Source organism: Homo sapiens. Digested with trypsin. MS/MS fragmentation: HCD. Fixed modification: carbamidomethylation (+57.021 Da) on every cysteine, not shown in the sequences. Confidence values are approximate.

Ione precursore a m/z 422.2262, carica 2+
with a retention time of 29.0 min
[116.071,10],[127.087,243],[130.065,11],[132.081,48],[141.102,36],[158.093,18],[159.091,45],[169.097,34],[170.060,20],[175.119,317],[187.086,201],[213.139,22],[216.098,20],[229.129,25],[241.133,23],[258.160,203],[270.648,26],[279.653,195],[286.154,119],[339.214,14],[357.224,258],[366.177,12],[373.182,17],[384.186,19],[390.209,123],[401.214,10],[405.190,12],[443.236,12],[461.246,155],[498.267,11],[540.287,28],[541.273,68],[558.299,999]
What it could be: {"VWPASQR": "99%"}
Intensity explained: 73%
From protein: Ceramide transfer protein (CERT1, Q9Y5P4)
Organism: Homo sapiens
Measured neutral mass: 842.438 Da
Order not fixed by the main ion series: V1-W2
Fragment assignments: 175.119 y1, 390.209 y3, 461.246 y4, 558.299 y5, 279.653 y5++, 286.154 b2, 541.273 b5, 158.093 y1-NH3, 373.182 y3-NH3, 443.236 y4-H2O, 540.287 y5-H2O, 270.648 y5-H2O++, 258.160 a2, 141.102 int PA-CO, 169.097 int PA, 216.098 int SQ, 384.186 int PASQ, 159.091 immonium W